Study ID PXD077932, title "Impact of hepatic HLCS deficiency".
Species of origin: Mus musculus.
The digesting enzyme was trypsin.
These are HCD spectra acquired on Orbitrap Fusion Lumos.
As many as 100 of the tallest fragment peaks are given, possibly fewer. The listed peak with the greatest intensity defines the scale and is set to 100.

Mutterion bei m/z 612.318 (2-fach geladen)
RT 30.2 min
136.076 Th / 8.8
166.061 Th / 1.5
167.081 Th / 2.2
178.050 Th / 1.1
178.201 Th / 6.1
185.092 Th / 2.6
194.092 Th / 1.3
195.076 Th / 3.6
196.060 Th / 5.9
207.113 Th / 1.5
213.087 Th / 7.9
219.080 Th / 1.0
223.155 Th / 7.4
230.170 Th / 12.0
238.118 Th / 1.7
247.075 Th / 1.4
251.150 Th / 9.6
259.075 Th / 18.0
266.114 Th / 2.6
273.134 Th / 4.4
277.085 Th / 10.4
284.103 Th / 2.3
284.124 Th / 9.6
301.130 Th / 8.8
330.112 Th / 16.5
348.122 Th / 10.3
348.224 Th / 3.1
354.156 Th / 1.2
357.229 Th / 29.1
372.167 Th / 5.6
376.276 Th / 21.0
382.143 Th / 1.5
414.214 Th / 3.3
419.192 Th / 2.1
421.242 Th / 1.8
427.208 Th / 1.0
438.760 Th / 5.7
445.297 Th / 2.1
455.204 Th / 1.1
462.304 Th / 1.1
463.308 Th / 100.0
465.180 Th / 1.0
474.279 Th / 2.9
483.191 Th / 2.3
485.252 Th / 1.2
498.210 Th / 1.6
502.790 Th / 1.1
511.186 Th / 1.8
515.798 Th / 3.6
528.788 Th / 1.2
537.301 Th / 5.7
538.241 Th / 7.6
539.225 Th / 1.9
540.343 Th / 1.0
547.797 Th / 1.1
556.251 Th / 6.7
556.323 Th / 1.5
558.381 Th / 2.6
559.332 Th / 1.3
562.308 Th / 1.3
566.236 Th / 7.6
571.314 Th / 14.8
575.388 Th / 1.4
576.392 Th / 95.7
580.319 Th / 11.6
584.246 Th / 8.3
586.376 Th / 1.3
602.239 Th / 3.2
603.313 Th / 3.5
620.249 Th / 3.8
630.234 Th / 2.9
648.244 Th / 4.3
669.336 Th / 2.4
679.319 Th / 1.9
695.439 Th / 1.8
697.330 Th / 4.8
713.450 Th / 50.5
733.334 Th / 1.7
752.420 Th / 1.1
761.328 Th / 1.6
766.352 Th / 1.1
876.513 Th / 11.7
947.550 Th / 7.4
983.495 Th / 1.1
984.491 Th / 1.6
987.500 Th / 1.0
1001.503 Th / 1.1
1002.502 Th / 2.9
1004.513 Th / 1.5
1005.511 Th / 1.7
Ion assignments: 376.276 -> y1 +K[+229.1629] | 463.308 -> y2 +S | 576.392 -> y3 +L | 713.450 -> y4 +H | 357.229 -> y4^2+ | 876.513 -> y5 +Y | 438.760 -> y5^2+ | 947.550 -> y6 +A | 474.279 -> y6^2+ | 547.797 -> y7^2+ +M[+15.9949] | 277.085 -> b2 +EM[+15.9949] | 348.122 -> b3 +A | 511.186 -> b4 +Y | 648.244 -> b5 +H | 761.328 -> b6 +L | 445.297 -> y2-H2O | 558.381 -> y3-H2O | 695.439 -> y4-H2O | 348.224 -> y4-H2O^2+ | 515.798 -> y7-CH4SO^2+ | 213.087 -> b2-CH4SO | 259.075 -> b2-H2O | 284.124 -> b3-CH4SO | 330.112 -> b3-H2O | 584.246 -> b5-CH4SO | 630.234 -> b5-H2O | 697.330 -> b6-CH4SO | 372.167 -> b6-H2O^2+ | 483.191 -> a4 | 620.249 -> a5 | 733.334 -> a6 | 580.319 -> p-CH4SO^2+ | 603.313 -> p-H2O^2+ | 219.080 -> internal M[+15.9949]A | 223.155 -> internal HL-CO | 251.150 -> internal HL | 273.134 -> internal YH-CO | 301.130 -> internal YH | 382.143 -> internal M[+15.9949]AY | 414.214 -> internal YHL | 485.252 -> internal AYHL | 136.076 -> immonium Y | 230.170 -> cleaved tag
Best match: EM[+15.9949]AYHLSK[+229.1629] (very strong)
Mods: oxidation on M2 and a TMT 6/10/11-plex tag on K8
Chemical formula: C51[13C]4H87N12[15N]O16S
Calculated mass: 1222.6219 Da
Bond coverage: 7 of 7
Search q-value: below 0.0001
Organism: Mus musculus
Observed mass: 1222.621 Da
Order taken from the database: none